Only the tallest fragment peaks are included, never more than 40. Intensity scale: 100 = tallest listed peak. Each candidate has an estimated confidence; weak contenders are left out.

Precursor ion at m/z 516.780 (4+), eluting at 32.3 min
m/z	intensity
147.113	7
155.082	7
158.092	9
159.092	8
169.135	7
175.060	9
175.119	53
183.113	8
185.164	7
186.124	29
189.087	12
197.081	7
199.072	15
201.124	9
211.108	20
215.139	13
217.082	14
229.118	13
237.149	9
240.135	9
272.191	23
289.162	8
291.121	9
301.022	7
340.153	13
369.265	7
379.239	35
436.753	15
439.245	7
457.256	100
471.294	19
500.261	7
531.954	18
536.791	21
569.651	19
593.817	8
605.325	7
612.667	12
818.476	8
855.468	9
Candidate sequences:
  (+27.99)-LSELVREHAEDVDRLVR [fairly high]
Mods: formylation on the N-terminus; Elemental formula: C87H146N28O30; Share of listed intensity explained: 53%; Bond coverage: 9 of 16; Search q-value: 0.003; Species: Nitrospira moscoviensis; Residues the ladder does not order: L1-S2, V5-E7, A9-E10, V12-D13, R14-V16
Peak assignments: 158.092 = y1-NH3, 175.119 = y1, 189.087 = SE-CO internal, 199.072 = SE-H2O internal, 201.124 = a2, 211.108 = b2-H2O, 217.082 = SE internal, 229.118 = b2, 272.191 = y4^2, 340.153 = b3-H2O, 369.265 = y3-H2O, 379.239 = y6^2, 436.753 = y7^2, 531.954 = y13^3, 536.791 = y9^2, 569.651 = y14^3, 605.325 = y10^2, 612.667 = y15^3, 855.468 = b7

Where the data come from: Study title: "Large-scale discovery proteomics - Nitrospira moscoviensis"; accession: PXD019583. The sample material stems from Nitrospira moscoviensis. Sample details: strain: M-1; genome: NZ_CP011801.1; material: cells; medium: NOB mineral salts medium with nitrite; setting: membrane bioreactor, steady state; extract: membrane protein fraction (DDM solubilised). Digestion: trypsin. Source instrument: Q Exactive.